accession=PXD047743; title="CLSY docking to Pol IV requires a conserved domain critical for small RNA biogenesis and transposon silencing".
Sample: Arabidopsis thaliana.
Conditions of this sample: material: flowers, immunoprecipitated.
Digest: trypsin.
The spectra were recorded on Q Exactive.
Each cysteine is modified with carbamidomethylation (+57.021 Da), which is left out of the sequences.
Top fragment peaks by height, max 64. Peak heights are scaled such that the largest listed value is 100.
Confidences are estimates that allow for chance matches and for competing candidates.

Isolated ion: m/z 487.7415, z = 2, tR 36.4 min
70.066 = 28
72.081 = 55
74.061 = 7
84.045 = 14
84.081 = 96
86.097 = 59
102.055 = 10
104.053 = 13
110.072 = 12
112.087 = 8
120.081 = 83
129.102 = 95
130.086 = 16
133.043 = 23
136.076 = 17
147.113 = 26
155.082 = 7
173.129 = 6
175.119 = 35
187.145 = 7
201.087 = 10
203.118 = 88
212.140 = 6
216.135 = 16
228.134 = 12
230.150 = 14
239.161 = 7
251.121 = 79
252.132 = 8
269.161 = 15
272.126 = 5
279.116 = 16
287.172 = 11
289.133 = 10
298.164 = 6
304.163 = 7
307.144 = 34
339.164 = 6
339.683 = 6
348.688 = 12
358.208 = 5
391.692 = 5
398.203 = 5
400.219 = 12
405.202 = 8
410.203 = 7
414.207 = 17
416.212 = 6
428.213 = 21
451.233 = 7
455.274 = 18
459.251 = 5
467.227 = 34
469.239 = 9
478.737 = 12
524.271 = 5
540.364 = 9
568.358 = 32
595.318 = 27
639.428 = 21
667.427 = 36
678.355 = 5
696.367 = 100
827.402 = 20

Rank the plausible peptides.
1. FMTKYER [very strong, 99%]

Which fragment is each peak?
immonium T 74.061
immonium E-H2O 84.045
immonium K-NH3 84.081
immonium E 102.055
immonium M 104.053
immonium R-NH3 112.087
immonium F 120.081
immonium Y 136.076
y1 175.119
a2 251.121
b2 279.116
y4++ 298.164
y2 304.163
y5-H2O++ 339.683
y5++ 348.688
y6-H2O++ 405.202
y6++ 414.207
y3 467.227
precursor-H2O++ 478.737
y4 595.318
y5-H2O 678.355
y5 696.367
y6 827.402

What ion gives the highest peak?
Ion y5 is the peak at m/z 696.367: the last 5 residues (TKYER), charge 1+.

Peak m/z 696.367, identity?
The peak at m/z 696.367 belongs to y5, i.e. the last 5 residues (TKYER), charge 1+.

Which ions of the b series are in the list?
b2.